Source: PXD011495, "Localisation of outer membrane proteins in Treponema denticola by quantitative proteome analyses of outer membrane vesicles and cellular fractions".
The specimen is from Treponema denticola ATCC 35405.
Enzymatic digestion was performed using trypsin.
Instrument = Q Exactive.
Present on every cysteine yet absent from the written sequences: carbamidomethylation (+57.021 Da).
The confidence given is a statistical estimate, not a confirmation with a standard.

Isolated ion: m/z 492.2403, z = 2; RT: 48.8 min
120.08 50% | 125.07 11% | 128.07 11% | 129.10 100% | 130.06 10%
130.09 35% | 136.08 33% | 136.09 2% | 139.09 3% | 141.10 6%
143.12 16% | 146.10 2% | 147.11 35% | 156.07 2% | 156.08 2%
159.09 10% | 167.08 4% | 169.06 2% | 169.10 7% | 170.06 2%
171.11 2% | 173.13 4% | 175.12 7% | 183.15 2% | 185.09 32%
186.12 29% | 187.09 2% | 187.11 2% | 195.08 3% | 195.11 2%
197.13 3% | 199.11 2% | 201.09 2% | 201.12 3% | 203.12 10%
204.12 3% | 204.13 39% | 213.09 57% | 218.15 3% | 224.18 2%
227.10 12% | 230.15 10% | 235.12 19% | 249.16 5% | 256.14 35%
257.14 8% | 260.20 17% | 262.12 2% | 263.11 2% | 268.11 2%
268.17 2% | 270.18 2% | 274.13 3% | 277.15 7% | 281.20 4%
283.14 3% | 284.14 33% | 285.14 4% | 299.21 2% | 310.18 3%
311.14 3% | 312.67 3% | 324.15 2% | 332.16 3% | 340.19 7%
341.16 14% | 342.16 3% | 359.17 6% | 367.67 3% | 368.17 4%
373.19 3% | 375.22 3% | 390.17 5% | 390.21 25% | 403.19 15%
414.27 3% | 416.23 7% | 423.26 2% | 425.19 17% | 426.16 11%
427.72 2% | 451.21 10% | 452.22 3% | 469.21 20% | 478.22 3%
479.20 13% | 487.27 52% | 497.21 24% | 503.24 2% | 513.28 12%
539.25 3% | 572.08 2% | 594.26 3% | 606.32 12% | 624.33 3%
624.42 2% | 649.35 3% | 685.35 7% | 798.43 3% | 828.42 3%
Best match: [Delta:H(2)C(2)]-EGFHPWGK (good, 90%)
Mods: an acetaldehyde adduct on the N-terminus
Calculated monoisotopic mass: 982.4661 Da
Mass error: -0.1 ppm
Backbone bonds with an ion: 7 of 7
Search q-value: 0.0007
Protein match: Lipoprotein (TDE_0186, Q73RA5)
Position in protein: 356-363
Measured neutral mass: 982.466 Da
What each peak is: {"y1-H2O": 129.10, "b2": 213.09, "y4": 487.27, "Imm-F": 120.08, "y2": 204.13, "y1-NH3": 130.09, "y1": 147.11, "a2": 185.09, "y2-H2O": 186.12, "y3": 390.21, "b4": 497.21, "internal PWG": 341.16, "b4-H2O": 479.20, "a1": 128.07, "Imm-W": 159.09, "y3-NH3": 373.19, "a3": 332.16, "b5": 594.26, "internal HPWG": 478.22, "internal GFH": 342.16, "y5++": 312.67, "y5": 624.33, "b2-H2O": 195.08, "y2-NH3": 187.11, "b1": 156.07}